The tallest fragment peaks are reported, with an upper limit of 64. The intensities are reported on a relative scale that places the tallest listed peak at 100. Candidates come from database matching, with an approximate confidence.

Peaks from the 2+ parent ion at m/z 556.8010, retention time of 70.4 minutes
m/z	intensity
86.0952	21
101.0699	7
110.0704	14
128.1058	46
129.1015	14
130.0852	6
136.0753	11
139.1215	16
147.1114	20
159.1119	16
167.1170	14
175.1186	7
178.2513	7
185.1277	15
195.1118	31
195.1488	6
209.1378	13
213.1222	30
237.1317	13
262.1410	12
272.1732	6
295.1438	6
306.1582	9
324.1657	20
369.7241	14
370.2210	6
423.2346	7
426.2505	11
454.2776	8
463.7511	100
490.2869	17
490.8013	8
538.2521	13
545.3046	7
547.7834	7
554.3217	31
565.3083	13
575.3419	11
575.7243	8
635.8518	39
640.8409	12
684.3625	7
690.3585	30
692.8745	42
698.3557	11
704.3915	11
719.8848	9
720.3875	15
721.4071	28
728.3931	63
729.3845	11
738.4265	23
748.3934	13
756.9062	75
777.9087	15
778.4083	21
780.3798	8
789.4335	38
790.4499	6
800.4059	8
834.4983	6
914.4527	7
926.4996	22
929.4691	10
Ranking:
- SVHVDLSLDK [near certain, 99%]
Formula: C48H81N13O17
Monoisotopic mass: 1111.5873 Da
Precursor mass error: +0.1 ppm
Matched intensity: 31%
Bond coverage: 6 of 9
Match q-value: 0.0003
Measured neutral mass: 1111.587 Da
Order not shown by the fragments: S1-V2, L6-L8
Ion assignments: 86.0952 = immonium L/I, 110.0704 = immonium H, 129.1015 = y1-H2O, 130.0852 = y1-NH3, 147.1114 = y1, 159.1119 = a2, 262.1410 = y2, 306.1582 = b3-H2O, 324.1657 = b3, 423.2346 = b4, 463.7511 = y8 2+, 538.2521 = b5, 575.3419 = y5, 690.3585 = y6, 789.4335 = y7, 926.4996 = y8

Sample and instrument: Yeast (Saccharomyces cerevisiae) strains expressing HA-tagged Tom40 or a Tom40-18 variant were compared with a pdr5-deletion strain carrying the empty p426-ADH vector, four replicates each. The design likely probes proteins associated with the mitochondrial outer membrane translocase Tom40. The peptides come from proteins digested with trypsin. Ions fragmented via HCD.